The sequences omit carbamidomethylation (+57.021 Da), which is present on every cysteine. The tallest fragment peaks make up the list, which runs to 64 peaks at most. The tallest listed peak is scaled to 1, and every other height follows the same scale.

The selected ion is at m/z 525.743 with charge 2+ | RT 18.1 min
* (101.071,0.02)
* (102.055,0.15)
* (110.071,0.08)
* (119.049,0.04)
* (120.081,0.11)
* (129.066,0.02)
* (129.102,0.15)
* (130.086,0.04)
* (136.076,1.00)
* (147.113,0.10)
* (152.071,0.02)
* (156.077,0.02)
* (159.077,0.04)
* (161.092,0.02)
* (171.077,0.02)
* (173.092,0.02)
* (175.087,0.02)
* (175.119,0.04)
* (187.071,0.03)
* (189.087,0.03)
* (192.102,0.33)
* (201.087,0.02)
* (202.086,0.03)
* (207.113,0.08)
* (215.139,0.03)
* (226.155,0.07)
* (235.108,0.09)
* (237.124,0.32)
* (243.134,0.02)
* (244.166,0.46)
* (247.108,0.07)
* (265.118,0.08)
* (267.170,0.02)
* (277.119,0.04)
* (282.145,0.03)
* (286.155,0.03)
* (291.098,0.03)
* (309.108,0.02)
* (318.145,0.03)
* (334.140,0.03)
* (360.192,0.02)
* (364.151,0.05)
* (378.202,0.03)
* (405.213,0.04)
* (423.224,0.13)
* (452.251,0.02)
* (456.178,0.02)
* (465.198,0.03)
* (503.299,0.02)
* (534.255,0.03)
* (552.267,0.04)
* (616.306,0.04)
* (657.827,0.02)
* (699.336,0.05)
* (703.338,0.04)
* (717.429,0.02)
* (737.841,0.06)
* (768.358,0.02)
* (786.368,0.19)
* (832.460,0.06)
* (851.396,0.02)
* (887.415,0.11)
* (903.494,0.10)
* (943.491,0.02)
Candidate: no confident match

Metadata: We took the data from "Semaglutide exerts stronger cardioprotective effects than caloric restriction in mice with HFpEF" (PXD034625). The analysed material came from Mus musculus. Conditions of this sample: material: blood plasma. The proteins underwent trypsin digestion. Peptides were fragmented with HCD.